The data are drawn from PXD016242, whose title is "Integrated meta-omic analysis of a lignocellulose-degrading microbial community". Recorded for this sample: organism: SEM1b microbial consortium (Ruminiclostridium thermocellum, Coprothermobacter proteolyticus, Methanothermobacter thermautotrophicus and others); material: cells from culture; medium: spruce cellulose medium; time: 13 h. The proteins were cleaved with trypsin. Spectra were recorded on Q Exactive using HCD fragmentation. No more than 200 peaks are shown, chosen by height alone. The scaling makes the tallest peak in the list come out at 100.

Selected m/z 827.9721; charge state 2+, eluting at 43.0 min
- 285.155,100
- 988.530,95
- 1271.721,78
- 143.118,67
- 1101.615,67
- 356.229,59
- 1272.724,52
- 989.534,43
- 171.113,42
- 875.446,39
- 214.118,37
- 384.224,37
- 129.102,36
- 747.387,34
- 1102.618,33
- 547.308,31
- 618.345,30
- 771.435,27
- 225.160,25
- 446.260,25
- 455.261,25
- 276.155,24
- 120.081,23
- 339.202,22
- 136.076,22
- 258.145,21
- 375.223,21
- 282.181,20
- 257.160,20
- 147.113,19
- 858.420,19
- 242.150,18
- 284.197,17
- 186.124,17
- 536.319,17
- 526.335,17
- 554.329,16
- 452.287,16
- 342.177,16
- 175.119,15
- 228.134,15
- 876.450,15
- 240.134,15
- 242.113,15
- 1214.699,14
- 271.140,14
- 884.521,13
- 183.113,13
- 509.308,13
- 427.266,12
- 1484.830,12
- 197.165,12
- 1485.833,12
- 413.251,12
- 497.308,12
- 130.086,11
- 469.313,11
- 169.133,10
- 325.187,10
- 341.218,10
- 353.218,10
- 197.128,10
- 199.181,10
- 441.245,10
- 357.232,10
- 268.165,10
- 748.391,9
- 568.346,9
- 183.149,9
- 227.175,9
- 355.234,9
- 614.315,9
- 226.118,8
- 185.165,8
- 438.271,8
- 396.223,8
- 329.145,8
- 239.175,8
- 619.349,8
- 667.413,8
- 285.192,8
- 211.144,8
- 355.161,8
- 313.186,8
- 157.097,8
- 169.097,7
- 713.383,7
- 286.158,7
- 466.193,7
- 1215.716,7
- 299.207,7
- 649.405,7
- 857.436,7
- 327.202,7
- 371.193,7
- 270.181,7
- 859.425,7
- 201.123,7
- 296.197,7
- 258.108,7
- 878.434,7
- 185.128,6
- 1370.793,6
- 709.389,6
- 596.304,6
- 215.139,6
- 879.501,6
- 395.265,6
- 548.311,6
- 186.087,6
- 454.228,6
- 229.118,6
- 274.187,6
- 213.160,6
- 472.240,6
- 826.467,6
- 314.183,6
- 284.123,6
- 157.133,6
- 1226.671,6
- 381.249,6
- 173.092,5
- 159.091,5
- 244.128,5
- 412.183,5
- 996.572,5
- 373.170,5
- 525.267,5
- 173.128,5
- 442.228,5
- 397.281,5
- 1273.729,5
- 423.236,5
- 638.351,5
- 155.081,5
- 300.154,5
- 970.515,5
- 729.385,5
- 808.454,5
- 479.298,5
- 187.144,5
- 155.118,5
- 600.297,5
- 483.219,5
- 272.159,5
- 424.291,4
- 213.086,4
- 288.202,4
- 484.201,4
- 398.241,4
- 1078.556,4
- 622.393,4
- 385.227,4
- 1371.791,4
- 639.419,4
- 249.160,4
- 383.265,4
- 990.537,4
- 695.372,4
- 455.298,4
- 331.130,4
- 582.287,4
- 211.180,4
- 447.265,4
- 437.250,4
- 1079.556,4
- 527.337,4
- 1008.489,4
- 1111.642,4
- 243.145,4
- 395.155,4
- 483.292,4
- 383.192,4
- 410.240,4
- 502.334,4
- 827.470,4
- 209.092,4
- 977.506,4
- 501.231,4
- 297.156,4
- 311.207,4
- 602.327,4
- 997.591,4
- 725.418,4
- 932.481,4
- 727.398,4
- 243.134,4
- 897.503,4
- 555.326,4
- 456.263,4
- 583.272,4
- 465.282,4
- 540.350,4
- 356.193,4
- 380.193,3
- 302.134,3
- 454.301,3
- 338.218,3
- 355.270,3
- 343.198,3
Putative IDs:
#1 AVGGVGLILQEATAVEK (confidence 99%)
Modified residues: none
Molecular formula: C73H127N19O24
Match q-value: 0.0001
Protein: NADH:flavin oxidoreductase, old yellow enzyme family (nemA, B5Y655)
Residues: 47-63
Neutral mass: 1653.930 Da
Order not shown by the fragments: A1-V2
Ions assigned: y1-H2O at 129.102, y1-NH3 at 130.086, a2 at 143.118, y1 at 147.113, internal AT-H2O at 155.081, internal VG at 157.097, b2 at 171.113, internal AT at 173.092, internal LI-CO at 199.181, internal VE-CO at 201.123, internal VGG at 214.118, internal ATA-H2O at 226.118, internal LI at 227.175, b3 at 228.134, internal VE at 229.118, internal LQ at 242.150, internal ATA at 244.128, a4 at 257.160, internal QE at 258.108, y2-H2O at 258.145, internal VGL at 270.181, internal GGVG at 271.140, internal TAV at 272.159, y2 at 276.155, internal EAT-H2O at 284.123, internal GLI at 284.197, b4 at 285.155, b4 M+1 at 286.158, internal AVE at 300.154, internal EAT at 302.134, internal VGGV at 313.186, internal GVGL at 327.202, internal QEA at 329.145, internal ATAV at 343.198, internal ILQ at 355.234, a5 at 356.229, a5 M+1 at 357.232, internal LQE at 371.193, internal EATA at 373.170, y3 at 375.223, internal VGLI at 383.265, b5 at 384.224, b5 M+1 at 385.227, internal GLIL at 397.281, a6 at 413.251, b6-H2O at 423.236, b6 at 441.245, internal LQEA at 442.228, y4 at 446.260, y4 M+1 at 447.265, a7 at 526.335, a7 M+1 at 527.337, b7-H2O at 536.319, y5 at 547.308, y5 M+1 at 548.311, b7 at 554.329, y6 at 618.345, y6 M+1 at 619.349, a8 at 639.419, b8-H2O at 649.405, b8 at 667.413, y7 at 747.387, y7 M+1 at 748.391, y8-H2O at 857.436, y8-NH3 at 858.420, y8-NH3 M+1 at 859.425, y8 at 875.446, y8 M+1 at 876.450, y9-H2O at 970.515, y9 at 988.530, y9 M+1 at 989.534, y9 M+2 at 990.537, y10 at 1101.615, y10 M+1 at 1102.618, y11 at 1214.699, y12 at 1271.721, y12 M+1 at 1272.724, y12 M+2 at 1273.729, y13 at 1370.793, y13 M+1 at 1371.791, y15 at 1484.830, y15 M+1 at 1485.833